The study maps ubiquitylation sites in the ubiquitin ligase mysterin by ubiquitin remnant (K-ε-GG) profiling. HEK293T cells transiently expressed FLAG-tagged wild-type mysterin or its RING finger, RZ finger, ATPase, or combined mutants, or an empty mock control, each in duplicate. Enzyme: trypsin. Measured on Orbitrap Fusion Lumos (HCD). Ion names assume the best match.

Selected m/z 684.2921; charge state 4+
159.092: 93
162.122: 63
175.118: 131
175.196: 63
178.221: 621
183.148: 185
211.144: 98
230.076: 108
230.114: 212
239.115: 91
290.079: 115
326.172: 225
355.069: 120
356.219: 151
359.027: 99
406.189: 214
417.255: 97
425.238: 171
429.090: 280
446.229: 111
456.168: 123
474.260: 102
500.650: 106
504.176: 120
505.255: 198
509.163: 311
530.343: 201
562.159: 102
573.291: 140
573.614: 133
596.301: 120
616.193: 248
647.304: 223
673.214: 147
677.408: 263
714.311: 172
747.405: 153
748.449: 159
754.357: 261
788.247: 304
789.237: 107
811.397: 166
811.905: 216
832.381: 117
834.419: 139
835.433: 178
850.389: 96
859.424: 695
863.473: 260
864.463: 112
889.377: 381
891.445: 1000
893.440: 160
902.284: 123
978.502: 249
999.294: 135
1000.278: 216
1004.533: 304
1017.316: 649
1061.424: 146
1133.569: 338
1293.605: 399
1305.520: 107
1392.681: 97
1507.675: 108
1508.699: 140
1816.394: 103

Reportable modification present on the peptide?
Yes, the peptide bears carbamidomethylation on C4, carbamidomethylation on C5, carbamidomethylation on C14, a diglycine remnant of ubiquitin on K19 and carbamidomethylation on C21.

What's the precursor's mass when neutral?
It is 2733.139 Da, since (m/z − 1.00728) × 4 gives that value.

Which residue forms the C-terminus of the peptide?
Arginine [R].

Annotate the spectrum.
{"175.118": "y1", "183.148": "internal PI-CO", "211.144": "internal PI", "230.076": "internal DN", "239.115": "b2", "290.079": "internal C[Carbamidomethyl]E", "326.172": "internal DPI", "406.189": "y3", "425.238": "internal PIDV", "446.229": "y7^2", "456.168": "b4", "500.650": "b9-NH3^2", "504.176": "internal DVC[Carbamidomethyl]E", "505.255": "y4", "509.163": "b9^2", "573.291": "y14^3", "616.193": "b5", "647.304": "y10^2", "673.214": "b6", "714.311": "internal PIDVC[Carbamidomethyl]E", "747.405": "y5", "754.357": "y12^2", "788.247": "b7", "834.419": "y6", "859.424": "y14^2", "891.445": "y7", "902.284": "b8", "999.294": "b9-H2O", "1000.278": "b9-NH3", "1004.533": "y8", "1017.316": "b9", "1133.569": "y9", "1293.605": "y10", "1392.681": "y11", "1507.675": "y12"}

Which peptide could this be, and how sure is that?
HTGC[Carbamidomethyl]C[Carbamidomethyl]GDNDPIDVC[Carbamidomethyl]EIGSK[GG]VC[Carbamidomethyl]AR
Estimated confidence: 99%
Also possible: nothing close